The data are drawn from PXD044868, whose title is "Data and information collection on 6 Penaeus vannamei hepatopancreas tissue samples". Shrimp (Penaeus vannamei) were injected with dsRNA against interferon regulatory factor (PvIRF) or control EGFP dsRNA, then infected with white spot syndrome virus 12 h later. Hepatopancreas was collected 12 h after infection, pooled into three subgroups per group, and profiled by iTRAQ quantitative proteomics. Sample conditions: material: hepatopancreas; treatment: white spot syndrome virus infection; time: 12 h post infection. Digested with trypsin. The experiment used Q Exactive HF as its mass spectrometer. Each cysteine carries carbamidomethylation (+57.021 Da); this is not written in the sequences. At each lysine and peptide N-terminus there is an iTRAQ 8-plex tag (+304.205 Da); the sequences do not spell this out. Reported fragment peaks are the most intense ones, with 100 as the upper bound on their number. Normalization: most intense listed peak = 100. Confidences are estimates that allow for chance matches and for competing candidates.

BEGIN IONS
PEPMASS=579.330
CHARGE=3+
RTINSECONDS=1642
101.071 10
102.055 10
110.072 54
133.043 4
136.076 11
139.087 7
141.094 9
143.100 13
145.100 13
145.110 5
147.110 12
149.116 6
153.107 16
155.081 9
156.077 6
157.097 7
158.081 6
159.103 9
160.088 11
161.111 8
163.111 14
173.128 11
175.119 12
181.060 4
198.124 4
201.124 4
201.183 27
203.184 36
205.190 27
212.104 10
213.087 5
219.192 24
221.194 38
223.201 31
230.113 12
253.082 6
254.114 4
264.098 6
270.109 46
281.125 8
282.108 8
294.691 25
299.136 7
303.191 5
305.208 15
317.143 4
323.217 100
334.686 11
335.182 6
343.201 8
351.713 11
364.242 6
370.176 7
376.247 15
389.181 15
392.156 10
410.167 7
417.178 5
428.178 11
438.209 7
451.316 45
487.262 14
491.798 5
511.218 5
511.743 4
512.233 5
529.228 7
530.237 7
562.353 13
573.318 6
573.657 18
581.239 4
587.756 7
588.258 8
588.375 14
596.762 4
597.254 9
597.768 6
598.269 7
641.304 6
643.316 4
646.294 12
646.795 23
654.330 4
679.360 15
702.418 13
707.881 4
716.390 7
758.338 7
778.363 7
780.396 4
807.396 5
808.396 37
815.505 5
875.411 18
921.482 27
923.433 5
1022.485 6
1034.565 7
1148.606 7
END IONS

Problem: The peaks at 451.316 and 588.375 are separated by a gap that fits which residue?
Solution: With a residue mass of 137.059, histidine (H) matches the gap of 137.059.

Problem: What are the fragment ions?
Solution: 102.055 -> imm(E), 110.072 -> imm(H), 294.691 -> y2(2+), 343.201 -> y3-NH3(2+), 351.713 -> y3(2+), 376.247 -> b1, 451.316 -> y1, 573.657 -> precursor-NH3(3+), 588.375 -> y2, 702.418 -> y3, 815.505 -> y4, 921.482 -> b6, 1034.565 -> b7, 1148.606 -> b8

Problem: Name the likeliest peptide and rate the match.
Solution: ASELESLNHK
Match confidence: 95%

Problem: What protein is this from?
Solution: Uncharacterized protein (C7M84_008886, A0A423T8F3), residues 1885 to 1894.